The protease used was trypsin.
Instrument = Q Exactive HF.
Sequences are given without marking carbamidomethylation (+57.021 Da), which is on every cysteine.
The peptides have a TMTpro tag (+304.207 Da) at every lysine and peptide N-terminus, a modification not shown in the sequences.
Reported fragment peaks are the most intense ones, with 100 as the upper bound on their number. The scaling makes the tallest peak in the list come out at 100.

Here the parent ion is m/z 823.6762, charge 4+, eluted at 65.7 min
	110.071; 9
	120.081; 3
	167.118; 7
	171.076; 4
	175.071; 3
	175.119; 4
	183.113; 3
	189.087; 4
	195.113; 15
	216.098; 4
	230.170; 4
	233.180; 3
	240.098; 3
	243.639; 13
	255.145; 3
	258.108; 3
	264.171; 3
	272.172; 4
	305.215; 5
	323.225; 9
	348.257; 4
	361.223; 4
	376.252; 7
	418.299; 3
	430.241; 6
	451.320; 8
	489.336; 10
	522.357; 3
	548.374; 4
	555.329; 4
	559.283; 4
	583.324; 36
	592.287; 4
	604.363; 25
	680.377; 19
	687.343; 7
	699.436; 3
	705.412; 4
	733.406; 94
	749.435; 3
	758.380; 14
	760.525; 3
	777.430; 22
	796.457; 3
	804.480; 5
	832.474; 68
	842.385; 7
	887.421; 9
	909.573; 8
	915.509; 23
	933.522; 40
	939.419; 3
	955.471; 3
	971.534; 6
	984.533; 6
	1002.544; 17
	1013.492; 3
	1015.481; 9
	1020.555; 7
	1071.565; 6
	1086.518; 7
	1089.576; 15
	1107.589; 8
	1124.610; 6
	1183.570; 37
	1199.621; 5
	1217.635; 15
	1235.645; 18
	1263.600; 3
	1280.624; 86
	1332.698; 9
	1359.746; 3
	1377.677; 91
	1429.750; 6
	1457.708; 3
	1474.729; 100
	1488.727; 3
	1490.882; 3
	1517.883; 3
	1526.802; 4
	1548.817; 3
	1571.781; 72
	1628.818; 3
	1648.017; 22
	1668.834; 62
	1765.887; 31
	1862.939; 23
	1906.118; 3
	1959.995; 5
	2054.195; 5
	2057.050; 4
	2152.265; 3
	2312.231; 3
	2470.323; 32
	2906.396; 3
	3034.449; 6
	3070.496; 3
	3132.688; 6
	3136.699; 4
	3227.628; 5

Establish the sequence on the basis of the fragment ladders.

For precursor m/z 823.6762 and charge 4+: neutral mass 3290.676 Da.

y series, C-terminal end first, starting from the mass of water plus a proton (19.018):
y1 175.119: +156.101 = R
y2 272.172: +97.053 = P
y4 430.241: +158.069 = a gap that could be A + S, or G + T
y5 559.283: +129.042 = E
y6 687.343: +128.060 = Q
y7 758.380: +71.037 = A
y8 887.421: +129.041 = E
y9 1015.481: +128.060 = Q
y10 1086.518: +71.037 = A
y11 1183.570: +97.052 = P
y12 1280.624: +97.054 = P
y13 1377.677: +97.053 = P
y14 1474.729: +97.052 = P
y15 1571.781: +97.052 = P
y16 1668.834: +97.053 = P
y17 1765.887: +97.053 = P
y18 1862.939: +97.052 = P
y19 1959.995: +97.056 = P
y20 2057.050: +97.055 = P
Mass difference, last y ion to MH+: 1234.63 = an unread stretch

Reading from the N-terminal end, the b series starts at a proton (1.007):
b1 376.252: +375.245 = A with the terminal +304.21
b2 489.336: +113.084 = L/I
b3 604.363: +115.027 = D
b4 733.406: +129.043 = E
b5 832.474: +99.068 = V
b6 933.522: +101.048 = T
b7 1020.555: +87.033 = S
b8 1107.589: +87.034 = S
b9 1235.645: +128.056 = Q
b10 1332.698: +97.053 = P
b11 1429.750: +97.052 = P
b12 1526.802: +97.052 = P

From these steps alone: ALDEVTSSQPPPPPPPPPPAQEAQE{158.069}PR. Any L could be I.

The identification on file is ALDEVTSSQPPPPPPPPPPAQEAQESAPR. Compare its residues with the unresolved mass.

- SA: calculated 158.069, observed 158.069
Whole peptide: calculated 3290.674 Da, measured 3290.676.

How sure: 99%
Matched peaks: 1474.729: y14; 733.406: b4; 1377.677: y13; 1280.624: y12; 1571.781: y15; 832.474: b5; 1668.834: y16; 933.522: b6; 1183.570: y11; 583.324: internal PPPPPP; 1765.887: y17; 604.363: b3; 915.509: b6-18; 1862.939: y18; 1235.645: b9; 1002.544: b7-18; 1217.635: b9-18; 1089.576: b8-18; 195.113: internal PP; 758.380: y7; 489.336: b2; 1332.698: b10; 887.421: y8; 1015.481: y9; 1107.589: b8; 376.252: b1; 1086.518: y10; 167.118: internal PP-28; 687.343: y6; 1020.555: b7; 1429.750: b11; 430.241: y4; 305.215: cleaved tag; 1959.995: y19; 804.480: a5; 171.076: internal TS-18; 1526.802: b12; 216.098: internal SQ; 189.087: internal TS; 348.257: a1; 592.287: y11(2+); 272.172: y2; 2057.050: y20; 175.119: y1; 705.412: a4; 559.283: y5; 255.145: y2-17; 1263.600: y12-17; 175.071: internal SS; 1457.708: y14-17; 240.098: internal QE-18; 258.108: internal QE